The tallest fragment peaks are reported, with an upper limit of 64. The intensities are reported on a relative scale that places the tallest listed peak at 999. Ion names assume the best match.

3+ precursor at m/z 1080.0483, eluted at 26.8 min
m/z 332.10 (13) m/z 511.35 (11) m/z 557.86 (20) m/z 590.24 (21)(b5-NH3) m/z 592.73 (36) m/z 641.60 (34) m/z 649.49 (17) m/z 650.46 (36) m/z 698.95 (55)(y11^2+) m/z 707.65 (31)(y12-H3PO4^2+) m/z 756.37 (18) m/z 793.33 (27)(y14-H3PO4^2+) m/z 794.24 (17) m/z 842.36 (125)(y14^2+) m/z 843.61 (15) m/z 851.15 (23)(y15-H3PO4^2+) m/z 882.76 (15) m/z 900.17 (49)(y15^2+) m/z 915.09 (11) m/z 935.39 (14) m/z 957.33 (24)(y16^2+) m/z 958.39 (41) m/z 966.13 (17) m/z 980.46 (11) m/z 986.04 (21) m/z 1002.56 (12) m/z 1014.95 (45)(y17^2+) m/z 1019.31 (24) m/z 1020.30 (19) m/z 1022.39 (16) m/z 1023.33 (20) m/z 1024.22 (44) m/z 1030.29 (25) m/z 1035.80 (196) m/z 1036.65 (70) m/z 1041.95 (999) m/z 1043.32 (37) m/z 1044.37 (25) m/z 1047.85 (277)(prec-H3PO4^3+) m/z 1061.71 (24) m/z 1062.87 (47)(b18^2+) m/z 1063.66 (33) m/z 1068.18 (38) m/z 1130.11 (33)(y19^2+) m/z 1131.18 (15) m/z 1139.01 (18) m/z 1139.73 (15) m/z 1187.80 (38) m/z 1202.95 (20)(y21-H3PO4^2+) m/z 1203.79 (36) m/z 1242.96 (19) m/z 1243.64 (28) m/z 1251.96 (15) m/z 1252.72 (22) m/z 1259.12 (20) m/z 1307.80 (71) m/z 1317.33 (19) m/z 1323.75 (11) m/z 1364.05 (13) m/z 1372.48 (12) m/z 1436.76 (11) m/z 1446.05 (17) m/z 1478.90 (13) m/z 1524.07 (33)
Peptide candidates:
1. QGYEEEEDDDDDDGDDDS[+79.9663]TEHVHQAHR, probability 80%
2. QGYEEEEDDDDDDGDDDST[+79.9663]EHVHQAHR, probability 15%
Precursor neutral mass: 3237.123 Da

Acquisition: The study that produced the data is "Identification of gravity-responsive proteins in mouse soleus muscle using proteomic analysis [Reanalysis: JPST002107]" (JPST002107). The analysed material came from Mus musculus. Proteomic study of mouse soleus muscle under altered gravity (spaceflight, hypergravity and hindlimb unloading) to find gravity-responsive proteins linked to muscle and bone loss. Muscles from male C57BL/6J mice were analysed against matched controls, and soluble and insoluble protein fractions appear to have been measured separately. Sample details: strain: C57BL/6J; material: soleus muscle; treatment: hypergravity. Protease: trypsin. Spectra from LTQ Orbitrap Elite. Fragment tolerance: 0.5 m/z.